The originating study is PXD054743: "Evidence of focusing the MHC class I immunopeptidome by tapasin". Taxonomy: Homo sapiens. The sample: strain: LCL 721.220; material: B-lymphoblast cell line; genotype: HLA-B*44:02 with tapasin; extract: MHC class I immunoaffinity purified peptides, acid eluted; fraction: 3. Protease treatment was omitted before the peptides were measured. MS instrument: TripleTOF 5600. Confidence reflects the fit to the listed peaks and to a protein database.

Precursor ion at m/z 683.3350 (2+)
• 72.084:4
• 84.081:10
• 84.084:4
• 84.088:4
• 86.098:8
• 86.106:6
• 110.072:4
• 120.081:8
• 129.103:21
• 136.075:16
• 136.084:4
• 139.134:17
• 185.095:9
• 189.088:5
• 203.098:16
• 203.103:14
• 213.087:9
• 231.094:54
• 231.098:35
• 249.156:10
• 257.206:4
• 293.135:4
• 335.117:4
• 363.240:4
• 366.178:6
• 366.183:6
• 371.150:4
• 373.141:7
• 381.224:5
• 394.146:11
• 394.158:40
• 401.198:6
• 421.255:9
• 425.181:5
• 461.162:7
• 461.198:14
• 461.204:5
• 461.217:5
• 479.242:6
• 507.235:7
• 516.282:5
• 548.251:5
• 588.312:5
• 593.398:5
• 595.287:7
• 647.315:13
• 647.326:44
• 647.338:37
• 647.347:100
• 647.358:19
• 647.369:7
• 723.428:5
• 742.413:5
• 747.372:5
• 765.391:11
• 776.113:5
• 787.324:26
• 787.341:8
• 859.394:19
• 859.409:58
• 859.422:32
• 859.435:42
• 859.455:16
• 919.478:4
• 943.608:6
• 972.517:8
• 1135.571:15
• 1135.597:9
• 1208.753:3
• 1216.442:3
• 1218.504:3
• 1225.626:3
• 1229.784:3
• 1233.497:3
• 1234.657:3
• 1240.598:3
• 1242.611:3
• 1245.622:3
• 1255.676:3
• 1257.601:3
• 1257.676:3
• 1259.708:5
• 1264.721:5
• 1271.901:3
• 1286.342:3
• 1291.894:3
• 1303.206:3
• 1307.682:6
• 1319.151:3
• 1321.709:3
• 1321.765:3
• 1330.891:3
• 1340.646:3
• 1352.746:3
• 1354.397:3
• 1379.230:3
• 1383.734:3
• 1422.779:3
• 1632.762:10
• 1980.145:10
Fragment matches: y5 at 647.347, y7 at 859.435, b3 at 394.158, b2 at 231.098, immonium Y at 136.075, y9 at 1135.571, a2 at 203.103, b2-H2O at 213.087, y3 at 421.255, y8 at 972.517, immonium F at 120.081, immonium L/I at 86.098, b4 at 507.235
Proposed peptide: TEYIPDPERVF
P(correct): 99%
Mods: none
Molecular formula: C63H92N14O20
Theoretical neutral mass: 1364.6612 Da
Mass error: -4.2 ppm
Cleavages seen: 5 of 10
Protein's organism: Homo sapiens
Order taken from the database: T1-E2, P5-D6, P7-E8, R9-F11